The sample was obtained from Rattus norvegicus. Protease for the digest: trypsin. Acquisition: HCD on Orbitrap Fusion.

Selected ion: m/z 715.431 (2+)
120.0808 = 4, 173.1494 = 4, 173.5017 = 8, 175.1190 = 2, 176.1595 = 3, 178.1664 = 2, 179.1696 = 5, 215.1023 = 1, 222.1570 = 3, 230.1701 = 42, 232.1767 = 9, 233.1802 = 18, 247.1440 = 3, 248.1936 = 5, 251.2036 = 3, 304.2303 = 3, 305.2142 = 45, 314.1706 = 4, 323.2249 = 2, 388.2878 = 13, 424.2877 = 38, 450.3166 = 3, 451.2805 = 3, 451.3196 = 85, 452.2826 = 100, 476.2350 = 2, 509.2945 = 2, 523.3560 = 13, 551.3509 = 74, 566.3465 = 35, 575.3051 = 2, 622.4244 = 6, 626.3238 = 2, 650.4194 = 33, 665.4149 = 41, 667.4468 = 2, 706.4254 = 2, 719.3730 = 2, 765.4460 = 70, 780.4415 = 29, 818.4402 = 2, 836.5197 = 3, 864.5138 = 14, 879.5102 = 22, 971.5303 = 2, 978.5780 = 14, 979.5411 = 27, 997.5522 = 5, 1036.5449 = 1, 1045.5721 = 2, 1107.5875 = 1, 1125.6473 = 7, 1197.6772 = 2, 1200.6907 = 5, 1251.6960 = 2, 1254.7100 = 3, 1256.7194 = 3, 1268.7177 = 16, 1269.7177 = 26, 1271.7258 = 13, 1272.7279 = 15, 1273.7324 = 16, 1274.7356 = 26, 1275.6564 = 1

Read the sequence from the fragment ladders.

Given a precursor m/z of 715.431 and a charge of 2+, the neutral mass equals 1428.847 Da.

The y series goes from the C-terminus, and its starting value is water plus a proton (19.018):
y1 451.3196: +432.3018 = K(+304.21)
y2 566.3465: +115.0269 = D
y3 665.4149: +99.0684 = V
y4 780.4415: +115.0266 = D
y5 879.5102: +99.0687 = V
y6 978.5780: +99.0678 = V
Last y ion to MH+: 451.28 = F with the terminal +304.21

The b series goes from the N-terminus, and its starting value is a proton (1.007):
b1 452.2826: +451.2753 = F with the terminal +304.21
b2 551.3509: +99.0683 = V
b3 650.4194: +99.0685 = V
b4 765.4460: +115.0266 = D
b5 864.5138: +99.0678 = V
b6 979.5411: +115.0273 = D
Going from the last b ion to the whole peptide (MH+ minus water): 432.30 = K(+304.21)

Calculated mass 1428.847 Da; matched peptide (tmtpro)-FVVDVDK(tmtpro).

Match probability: 99%
Ion assignments: imm. F at 120.0808 | internal VD at 215.1023 | intact tag at 305.2142 | internal VVD at 314.1706 | a1 at 424.2877 | y1 at 451.3196 | b1 at 452.2826 | a2 at 523.3560 | b2 at 551.3509 | y2 at 566.3465 | a3 at 622.4244 | b3 at 650.4194 | y3 at 665.4149 | prec-H2O++ at 706.4254 | b4 at 765.4460 | y4 at 780.4415 | a5 at 836.5197 | b5 at 864.5138 | y5 at 879.5102 | y6 at 978.5780 | b6 at 979.5411